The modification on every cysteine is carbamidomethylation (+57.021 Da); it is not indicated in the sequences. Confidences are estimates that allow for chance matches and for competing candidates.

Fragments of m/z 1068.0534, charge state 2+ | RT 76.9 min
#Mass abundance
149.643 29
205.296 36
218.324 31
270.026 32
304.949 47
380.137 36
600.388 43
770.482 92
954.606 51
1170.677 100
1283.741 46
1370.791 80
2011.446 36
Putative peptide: ESYAENASLTDALGIAVAALR
Probability correct: 0.90
Molecular formula: C92H151N25O33 | Calculated mass: 2134.0906 Da | Mass error: +0.8 ppm | Matched intensity: 68% | Bonds covered: 7 of 20
Peak labels: 380.14 (b3), 600.39 (y6), 770.48 (y8), 954.61 (y10), 1170.68 (y12), 1283.74 (y13), 1370.79 (y14)

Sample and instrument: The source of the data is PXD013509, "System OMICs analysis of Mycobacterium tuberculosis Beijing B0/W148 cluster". The sample was prepared from Mycobacterium tuberculosis. The sample: material: cells; medium: Middlebrook 7H9 with OADC; extract: whole-cell lysate, in-gel trypsin digest. Proteins were subjected to digestion with trypsin. The spectra were recorded on Q Exactive.